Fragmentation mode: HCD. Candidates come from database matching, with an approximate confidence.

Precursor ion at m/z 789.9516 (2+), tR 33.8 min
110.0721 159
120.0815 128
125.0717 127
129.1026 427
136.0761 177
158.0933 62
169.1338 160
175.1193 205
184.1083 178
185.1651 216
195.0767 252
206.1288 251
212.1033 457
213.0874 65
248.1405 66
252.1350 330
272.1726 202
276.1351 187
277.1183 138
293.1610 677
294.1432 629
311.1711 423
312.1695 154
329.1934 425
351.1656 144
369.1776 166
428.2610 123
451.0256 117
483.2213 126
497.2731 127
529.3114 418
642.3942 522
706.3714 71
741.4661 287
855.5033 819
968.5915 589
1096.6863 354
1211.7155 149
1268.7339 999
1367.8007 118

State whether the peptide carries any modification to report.
No, there is none to report.

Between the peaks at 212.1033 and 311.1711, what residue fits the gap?
With a residue mass of 99.0684, valine (V) matches the gap of 99.0678.

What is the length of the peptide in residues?
It has 15 residues.

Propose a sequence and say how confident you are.
NPVGDKLNVITVGPR, probability 99%

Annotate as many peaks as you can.
175.1193 y1 | 272.1726 y2 | 329.1934 y3 | 428.2610 y4 | 529.3114 y5 | 642.3942 y6 | 741.4661 y7 | 855.5033 y8 | 968.5915 y9 | 1096.6863 y10 | 1211.7155 y11 | 1268.7339 y12 | 1367.8007 y13 | 212.1033 b2 | 311.1711 b3 | 483.2213 b5 | 158.0933 y1-NH3 | 312.1695 y3-NH3 | 195.0767 b2-NH3 | 293.1610 b3-H2O | 294.1432 b3-NH3 | 351.1656 b4-NH3 | 184.1083 a2 | 369.1776 internal-PVGD | 497.2731 internal-PVGDK

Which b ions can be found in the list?
b2, b3 and b5.

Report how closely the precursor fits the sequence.
The calculated value is m/z 789.9517, and the resulting error is -0.2 ppm.

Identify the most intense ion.
m/z 1268.7339 corresponds to y12, i.e. the last 12 residues (GDKLNVITVGPR), charge 1+.